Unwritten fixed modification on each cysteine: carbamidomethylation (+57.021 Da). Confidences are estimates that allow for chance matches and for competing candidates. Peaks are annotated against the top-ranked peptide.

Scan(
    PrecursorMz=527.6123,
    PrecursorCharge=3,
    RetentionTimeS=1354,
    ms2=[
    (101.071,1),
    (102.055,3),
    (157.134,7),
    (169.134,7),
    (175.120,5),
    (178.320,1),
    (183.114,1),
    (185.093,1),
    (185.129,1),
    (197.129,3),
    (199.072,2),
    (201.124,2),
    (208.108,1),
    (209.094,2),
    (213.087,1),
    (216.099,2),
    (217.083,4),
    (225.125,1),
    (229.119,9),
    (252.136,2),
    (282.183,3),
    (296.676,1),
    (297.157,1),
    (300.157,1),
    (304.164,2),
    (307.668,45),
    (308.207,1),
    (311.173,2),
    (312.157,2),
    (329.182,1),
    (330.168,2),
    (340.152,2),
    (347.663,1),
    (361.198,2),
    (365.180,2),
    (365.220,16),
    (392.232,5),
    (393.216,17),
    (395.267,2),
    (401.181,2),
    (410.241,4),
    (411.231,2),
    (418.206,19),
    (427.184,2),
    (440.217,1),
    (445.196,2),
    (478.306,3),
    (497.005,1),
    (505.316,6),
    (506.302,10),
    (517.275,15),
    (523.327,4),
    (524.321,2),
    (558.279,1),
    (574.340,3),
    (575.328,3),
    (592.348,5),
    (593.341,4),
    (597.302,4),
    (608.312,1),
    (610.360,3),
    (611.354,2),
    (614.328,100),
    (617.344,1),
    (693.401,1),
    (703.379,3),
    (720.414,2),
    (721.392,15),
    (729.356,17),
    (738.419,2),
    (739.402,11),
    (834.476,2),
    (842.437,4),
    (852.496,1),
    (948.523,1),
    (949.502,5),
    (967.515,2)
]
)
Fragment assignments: 175.120 (y1 +R); 304.164 (y2 +E); 418.206 (y3 +N); 517.275 (y4 +V); 614.328 (y5 +P); 307.668 (y5^2); 729.356 (y6 +D); 365.180 (y6^2); 842.437 (y7 +L); 297.157 (b3 +QPA); 410.241 (b4 +I); 523.327 (b5 +I); 610.360 (b6 +S); 739.402 (b7 +Q[Deamidated]); 967.515 (b9 +LD); 401.181 (y3-17); 597.302 (y5-17); 208.108 (b2-18); 209.094 (b2-17); 392.232 (b4-18); 393.216 (b4-17); 505.316 (b5-18); 506.302 (b5-17); 592.348 (b6-18); 721.392 (b7-18); 834.476 (b8-18); 949.502 (b9-18); 101.071 (a1); 157.134 (AI-28 internal); 169.134 (PV-28 internal); 183.114 (IS-18 internal); 185.093 (DP-28 internal); 185.129 (AI internal); 197.129 (PV internal); 199.072 (SQ[Deamidated]-18 internal); 201.124 (IS internal); 213.087 (DP internal); 217.083 (SQ[Deamidated] internal); 229.119 (LD internal); 282.183 (PAI internal); 311.173 (PVN internal); 312.157 (DPV internal); 330.168 (ISQ[Deamidated] internal); 395.267 (PAII internal); 440.217 (PVNE internal); 445.196 (SQ[Deamidated]LD internal); 102.055 (immonium E)
Call: QPAIISQ[Deamidated]LDPVNER 95%
Elemental formula: C68H113N19O24
Calculated monoisotopic mass: 1579.8206 Da
Error: -3.5 ppm
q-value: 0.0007
Protein: ATP-dependent RNA helicase A (DHX9, Q08211)
Residues: 1117-1130
Taxon: Homo sapiens

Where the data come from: Sample organism: Homo sapiens. Conditions of this sample: strain: HepG2; material: cell lysate; extract: biotinylated RNA probe streptavidin pull-down; fraction: gel band 02. Proteins were digested with trypsin. Instrument: Orbitrap Fusion Lumos.